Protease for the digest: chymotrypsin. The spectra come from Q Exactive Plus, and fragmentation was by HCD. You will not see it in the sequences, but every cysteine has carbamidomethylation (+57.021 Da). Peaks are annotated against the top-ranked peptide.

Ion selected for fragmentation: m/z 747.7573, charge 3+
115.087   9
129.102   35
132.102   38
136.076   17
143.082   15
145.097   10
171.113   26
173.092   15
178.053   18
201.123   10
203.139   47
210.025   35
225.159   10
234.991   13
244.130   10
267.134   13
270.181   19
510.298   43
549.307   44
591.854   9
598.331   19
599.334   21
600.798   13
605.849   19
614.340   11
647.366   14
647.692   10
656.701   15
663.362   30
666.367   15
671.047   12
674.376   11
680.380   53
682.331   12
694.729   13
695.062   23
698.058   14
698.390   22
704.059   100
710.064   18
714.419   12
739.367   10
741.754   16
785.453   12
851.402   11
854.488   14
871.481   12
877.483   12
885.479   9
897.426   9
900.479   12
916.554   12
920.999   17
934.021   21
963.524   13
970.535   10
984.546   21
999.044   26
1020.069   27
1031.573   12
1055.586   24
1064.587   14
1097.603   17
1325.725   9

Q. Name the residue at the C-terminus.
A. Leucine or isoleucine (L/I)

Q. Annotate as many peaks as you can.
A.
| m/z | ion |
|---|---|
| 132.102 | y1 |
| 171.113 | b2 |
| 203.139 | y2 |
| 244.130 | int TAA |
| 270.181 | b3 |
| 549.307 | b10²⁺ |
| 605.849 | b11²⁺ |
| 663.362 | b12²⁺ |
| 710.064 | y20³⁺ |
| 741.754 | prec-H2O³⁺ |
| 854.488 | b8 |
| 871.481 | y16-NH3²⁺ |
| 877.483 | b16²⁺ |
| 916.554 | y9 |
| 934.021 | b17²⁺ |
| 984.546 | b18²⁺ |
| 1020.069 | b19²⁺ |
| 1031.573 | y10 |
| 1055.586 | b20²⁺ |
| 1064.587 | y20²⁺ |
| 1097.603 | b10 |
| 1325.725 | b12 |

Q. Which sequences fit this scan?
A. IGVVNRSQKDIDGKKDITAAL
Reliability: confident
Runners-up: none found